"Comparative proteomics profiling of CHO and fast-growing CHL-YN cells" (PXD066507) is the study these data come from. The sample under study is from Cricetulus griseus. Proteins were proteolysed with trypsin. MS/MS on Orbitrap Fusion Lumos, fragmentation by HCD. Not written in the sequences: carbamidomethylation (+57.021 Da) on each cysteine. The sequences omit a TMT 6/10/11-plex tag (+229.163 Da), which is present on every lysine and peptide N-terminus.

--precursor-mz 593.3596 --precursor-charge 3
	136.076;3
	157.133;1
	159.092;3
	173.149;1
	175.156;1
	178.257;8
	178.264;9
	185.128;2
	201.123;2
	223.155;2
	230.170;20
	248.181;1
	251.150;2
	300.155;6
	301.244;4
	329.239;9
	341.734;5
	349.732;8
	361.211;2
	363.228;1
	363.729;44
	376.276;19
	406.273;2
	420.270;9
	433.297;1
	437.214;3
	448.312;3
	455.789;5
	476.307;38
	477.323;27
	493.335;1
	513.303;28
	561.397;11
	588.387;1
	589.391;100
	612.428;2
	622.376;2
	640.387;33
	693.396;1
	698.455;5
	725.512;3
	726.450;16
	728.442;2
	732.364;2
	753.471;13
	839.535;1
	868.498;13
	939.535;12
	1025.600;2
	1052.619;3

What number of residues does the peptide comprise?
Residues: 11.

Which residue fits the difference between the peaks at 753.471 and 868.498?
The interval measures 115.027 and matches aspartate (D), residue mass 115.027.

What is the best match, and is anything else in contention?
{"VFLHLADIYTK": "secure"}

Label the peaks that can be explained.
Y immonium = 136.076; int(LA-CO) = 157.133; int(LA) = 185.128; int(LH-CO) = 223.155; tag ion = 230.170; int(LH) = 251.150; int(LAD) = 300.155; a1 = 301.244; b1 = 329.239; b4 2+ = 363.729; y1 = 376.276; b5 2+ = 420.270; int(HLAD) = 437.214; a2 = 448.312; b6 2+ = 455.789; b2 = 476.307; y2 = 477.323; b7 2+ = 513.303; a3 = 561.397; b3 = 589.391; y3-H2O = 622.376; y3 = 640.387; a4 = 698.455; b4 = 726.450; y4 = 753.471; b5 = 839.535; y5 = 868.498; y6 = 939.535; b7 = 1025.600; y7 = 1052.619

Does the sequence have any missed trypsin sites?
The peptide contains none.